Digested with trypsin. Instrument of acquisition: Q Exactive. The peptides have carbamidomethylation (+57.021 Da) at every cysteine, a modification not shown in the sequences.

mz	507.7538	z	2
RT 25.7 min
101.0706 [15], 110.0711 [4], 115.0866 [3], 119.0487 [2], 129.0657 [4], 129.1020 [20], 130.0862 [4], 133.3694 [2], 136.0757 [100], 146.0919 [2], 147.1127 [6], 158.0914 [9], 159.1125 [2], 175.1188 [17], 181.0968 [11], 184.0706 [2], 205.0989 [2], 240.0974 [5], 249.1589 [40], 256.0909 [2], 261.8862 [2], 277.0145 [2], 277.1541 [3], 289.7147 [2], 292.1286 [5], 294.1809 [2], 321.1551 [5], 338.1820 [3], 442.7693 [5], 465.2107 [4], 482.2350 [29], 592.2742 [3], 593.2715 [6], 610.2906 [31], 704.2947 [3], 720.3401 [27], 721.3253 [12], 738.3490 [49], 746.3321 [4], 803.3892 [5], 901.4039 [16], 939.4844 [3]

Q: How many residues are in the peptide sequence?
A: 8 residues.

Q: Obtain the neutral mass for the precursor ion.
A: 1013.493 Da, obtained as 2 × (m/z − 1.00728).

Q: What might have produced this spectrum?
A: IYQQGSYR - secure

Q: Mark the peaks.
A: 136.08: Imm-Y; 738.35: y6+; 249.16: a2+; 610.29: y5+; 482.24: y4+; 720.34: y6-H2O+; 175.12: y1+; 101.07: Imm-Q; 721.33: y6-NH3+; 158.09: y1-NH3+; 593.27: y5-NH3+; 321.16: y2-NH3+; 292.13: internal-YQ; 465.21: y4-NH3+; 338.18: y2+; 277.15: b2+

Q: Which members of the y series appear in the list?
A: y1, y2, y4, y5 and y6.

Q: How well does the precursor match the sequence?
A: The m/z should be 507.7538 in theory, so the error is 0.0 ppm.

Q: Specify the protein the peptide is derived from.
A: DUF4015 domain-containing protein (HMPREF9195_00373, A0AA87NNQ7, Treponema medium), residues 596 to 603.